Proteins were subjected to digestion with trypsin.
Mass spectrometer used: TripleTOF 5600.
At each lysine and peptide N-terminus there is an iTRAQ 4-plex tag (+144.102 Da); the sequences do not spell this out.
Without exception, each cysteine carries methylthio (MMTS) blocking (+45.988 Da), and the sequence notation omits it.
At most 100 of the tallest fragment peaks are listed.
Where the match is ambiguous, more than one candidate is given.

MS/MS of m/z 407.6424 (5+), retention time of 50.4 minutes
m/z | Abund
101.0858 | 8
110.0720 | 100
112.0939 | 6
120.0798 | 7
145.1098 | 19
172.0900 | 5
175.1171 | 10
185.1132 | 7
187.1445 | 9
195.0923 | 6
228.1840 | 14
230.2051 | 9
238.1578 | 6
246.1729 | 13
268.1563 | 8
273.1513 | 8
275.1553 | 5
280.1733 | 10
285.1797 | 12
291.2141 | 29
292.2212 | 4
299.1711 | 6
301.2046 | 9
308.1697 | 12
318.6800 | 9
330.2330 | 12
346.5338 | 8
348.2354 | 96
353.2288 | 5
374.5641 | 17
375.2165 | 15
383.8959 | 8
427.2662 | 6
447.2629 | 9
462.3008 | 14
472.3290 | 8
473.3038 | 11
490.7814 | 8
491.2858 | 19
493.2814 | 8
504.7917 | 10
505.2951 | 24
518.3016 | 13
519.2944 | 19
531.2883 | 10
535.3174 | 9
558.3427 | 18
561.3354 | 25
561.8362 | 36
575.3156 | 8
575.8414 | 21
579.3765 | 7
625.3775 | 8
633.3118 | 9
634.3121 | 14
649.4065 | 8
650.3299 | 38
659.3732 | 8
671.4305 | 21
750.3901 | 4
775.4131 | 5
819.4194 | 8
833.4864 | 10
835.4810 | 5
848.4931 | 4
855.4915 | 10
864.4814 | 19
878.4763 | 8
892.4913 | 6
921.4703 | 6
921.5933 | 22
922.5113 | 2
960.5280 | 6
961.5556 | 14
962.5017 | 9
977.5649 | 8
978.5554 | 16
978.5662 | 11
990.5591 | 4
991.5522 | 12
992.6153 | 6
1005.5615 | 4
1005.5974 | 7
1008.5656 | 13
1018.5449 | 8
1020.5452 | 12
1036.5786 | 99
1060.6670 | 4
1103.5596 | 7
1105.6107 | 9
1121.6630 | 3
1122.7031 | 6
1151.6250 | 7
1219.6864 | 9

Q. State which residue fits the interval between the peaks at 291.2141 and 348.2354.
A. The separation is 57.0213, consistent with glycine (G) at residue mass 57.0215.

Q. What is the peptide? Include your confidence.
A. YRADKGGIVHSTIGK 0.99

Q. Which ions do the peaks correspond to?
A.
* 110.07 = imm H
* 145.11 = intact tag
* 268.16 = b3²⁺
* 280.17 = a1
* 291.21 = y1
* 308.17 = b1
* 348.24 = y2
* 383.90 = b8³⁺
* 535.32 = b3
* 633.31 = b4-NH3
* 649.41 = y5
* 650.33 = b4
* 835.48 = b13-NH3²⁺
* 855.49 = y14-NH3²⁺
* 961.56 = b6-H2O
* 1036.58 = b7